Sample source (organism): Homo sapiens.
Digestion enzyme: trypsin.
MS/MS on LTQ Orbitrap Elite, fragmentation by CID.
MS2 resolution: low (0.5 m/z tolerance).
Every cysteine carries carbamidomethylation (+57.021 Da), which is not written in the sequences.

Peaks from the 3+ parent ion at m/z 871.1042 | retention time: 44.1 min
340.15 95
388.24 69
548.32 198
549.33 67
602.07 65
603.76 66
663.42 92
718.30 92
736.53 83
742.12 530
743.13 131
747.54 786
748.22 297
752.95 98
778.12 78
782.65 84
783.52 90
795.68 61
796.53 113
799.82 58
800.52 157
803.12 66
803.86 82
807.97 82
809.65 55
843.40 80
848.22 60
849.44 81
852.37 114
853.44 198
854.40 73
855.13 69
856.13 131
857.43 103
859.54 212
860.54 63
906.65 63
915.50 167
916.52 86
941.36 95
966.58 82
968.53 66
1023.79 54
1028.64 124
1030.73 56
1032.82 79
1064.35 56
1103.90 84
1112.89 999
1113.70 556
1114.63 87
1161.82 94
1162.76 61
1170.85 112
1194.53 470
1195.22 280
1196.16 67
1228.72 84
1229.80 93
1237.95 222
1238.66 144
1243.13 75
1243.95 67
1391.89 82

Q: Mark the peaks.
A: 388.24: b3; 548.32: y4; 549.33: y4 iso1; 602.07: b10-H2O 2+; 663.42: y5; 742.12: y18 3+; 752.95: y12 2+; 783.52: b13-H2O 2+ or y6-NH3; 796.53: y19 3+; 800.52: y6; 849.44: b14 2+; 906.65: b15 2+; 915.50: y7; 916.52: y7 iso1; 941.36: y15 2+; 1023.79: b17-H2O 2+; 1028.64: y8; 1032.82: b17 2+; 1064.35: y17 2+; 1112.89: y18 2+; 1161.82: b19-H2O 2+; 1170.85: b19 2+; 1194.53: y19 2+; 1228.72: y10; 1237.95: y20 2+; 1391.89: y11

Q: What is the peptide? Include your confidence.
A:
1. HSYPFVTFQLYSLIDHDYIPR (high)

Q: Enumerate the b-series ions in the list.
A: b3, b14, b15, b17 and b19.

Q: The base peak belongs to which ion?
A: m/z 1112.89 = y18 2+; the last 18 residues (PFVTFQLYSLIDHDYIPR), charge 2+.